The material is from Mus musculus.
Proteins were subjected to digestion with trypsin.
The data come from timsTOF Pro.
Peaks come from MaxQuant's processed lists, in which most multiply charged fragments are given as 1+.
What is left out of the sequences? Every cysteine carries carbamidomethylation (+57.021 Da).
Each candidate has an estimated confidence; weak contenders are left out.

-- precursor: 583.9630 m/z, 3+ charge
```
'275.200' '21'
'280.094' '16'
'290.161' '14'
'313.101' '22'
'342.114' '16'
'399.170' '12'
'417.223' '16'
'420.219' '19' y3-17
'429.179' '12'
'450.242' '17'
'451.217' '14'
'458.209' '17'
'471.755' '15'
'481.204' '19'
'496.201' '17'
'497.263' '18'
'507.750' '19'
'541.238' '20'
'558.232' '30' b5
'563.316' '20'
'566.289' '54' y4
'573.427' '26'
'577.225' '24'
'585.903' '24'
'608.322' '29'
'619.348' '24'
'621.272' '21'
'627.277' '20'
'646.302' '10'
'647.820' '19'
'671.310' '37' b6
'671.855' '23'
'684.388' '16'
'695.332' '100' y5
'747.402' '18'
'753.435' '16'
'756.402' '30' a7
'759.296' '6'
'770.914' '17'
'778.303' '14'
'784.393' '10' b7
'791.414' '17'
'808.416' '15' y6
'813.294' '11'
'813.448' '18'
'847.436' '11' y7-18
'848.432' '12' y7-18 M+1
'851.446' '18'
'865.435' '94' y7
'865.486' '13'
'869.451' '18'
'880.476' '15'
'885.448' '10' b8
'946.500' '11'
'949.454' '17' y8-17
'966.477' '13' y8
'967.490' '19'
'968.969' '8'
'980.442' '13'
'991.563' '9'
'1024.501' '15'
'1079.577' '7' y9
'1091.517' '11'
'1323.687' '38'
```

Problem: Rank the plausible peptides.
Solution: M(ox)ATHTLITGLEEYVR (99%)